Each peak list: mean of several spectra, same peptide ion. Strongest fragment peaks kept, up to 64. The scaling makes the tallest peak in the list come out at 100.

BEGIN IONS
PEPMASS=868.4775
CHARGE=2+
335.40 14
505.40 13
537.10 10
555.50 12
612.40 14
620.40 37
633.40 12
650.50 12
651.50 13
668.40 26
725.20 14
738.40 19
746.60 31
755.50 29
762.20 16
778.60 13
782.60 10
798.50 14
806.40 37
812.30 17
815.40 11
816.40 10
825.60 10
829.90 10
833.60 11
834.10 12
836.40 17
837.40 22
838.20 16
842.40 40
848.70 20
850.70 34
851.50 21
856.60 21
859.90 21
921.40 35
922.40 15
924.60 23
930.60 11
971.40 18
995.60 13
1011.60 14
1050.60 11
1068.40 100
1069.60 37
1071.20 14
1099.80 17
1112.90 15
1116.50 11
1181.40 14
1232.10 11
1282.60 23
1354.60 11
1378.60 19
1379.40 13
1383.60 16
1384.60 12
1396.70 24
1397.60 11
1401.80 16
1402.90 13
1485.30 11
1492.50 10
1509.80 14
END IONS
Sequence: LIINTIFDSVDGLTSK
Confidence: 99%
Modified residues: none
Calculated mass: 1734.9404 Da
Taxon: Schizosaccharomyces pombe
Peak annotations: 1068.40 is y10 | 806.40 is y8 | 1069.60 is y10 M+1 | 620.40 is y6 | 921.40 is y9 | 746.60 is y14-H2O++ | 755.50 is y14++ | 668.40 is b6 | 1396.70 is y13 | 1282.60 is y12 | 1401.80 is b13 | 922.40 is y9 M+1 | 1509.80 is y14 | 798.50 is b7-NH3 | 1402.90 is b13 M+1 | 505.40 is y5 | 1116.50 is b10 | 930.60 is b8 | 815.40 is b7 | 1397.60 is y13 M+1

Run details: Organism of origin: Schizosaccharomyces pombe. Peptides were fragmented with CID. Fragment tolerance: 0.5 m/z.